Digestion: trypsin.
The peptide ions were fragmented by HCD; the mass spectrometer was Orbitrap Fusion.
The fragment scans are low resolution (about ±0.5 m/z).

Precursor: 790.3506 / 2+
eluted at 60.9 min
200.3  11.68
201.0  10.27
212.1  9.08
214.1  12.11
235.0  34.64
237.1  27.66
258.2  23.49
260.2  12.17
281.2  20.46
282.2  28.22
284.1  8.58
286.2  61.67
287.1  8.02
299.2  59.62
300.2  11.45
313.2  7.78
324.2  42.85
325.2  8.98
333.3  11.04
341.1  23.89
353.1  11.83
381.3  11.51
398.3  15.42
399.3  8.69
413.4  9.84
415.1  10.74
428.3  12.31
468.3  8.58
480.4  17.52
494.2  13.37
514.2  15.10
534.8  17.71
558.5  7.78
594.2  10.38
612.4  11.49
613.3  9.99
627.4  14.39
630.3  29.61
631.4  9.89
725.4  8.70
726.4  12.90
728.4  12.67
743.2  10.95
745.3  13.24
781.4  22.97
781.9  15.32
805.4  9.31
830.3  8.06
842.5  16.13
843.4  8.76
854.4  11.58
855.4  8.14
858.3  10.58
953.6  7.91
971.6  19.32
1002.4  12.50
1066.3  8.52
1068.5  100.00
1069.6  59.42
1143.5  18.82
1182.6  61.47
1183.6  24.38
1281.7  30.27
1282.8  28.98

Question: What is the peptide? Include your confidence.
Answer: VWLDPNESSDISM(ox)A [high, 99%]

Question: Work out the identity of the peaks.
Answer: 237.1 (y2+) | 324.2 (y3+) | 726.4 (y7+) | 1066.3 (y10+) | 286.2 (b2+) | 399.3 (b3+) | 514.2 (b4+) | 725.4 (b6+) | 854.4 (b7+) | 1143.5 (b10+) | 381.3 (b3-H2O+) | 258.2 (a2+) | 781.4 (parent-H2O++)

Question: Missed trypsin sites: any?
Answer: Missed cleavages: none.

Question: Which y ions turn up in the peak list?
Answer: y2, y3, y7 and y10.

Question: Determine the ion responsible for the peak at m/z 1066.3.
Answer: m/z 1066.3: y10+, the last 10 residues (PNESSDISMA), charge 1+.

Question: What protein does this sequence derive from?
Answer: Large ribosomal subunit protein eL19x (RPL19A, Q9SRX2), residues 22 to 35; the same sequence is also encoded elsewhere (other genes: 1).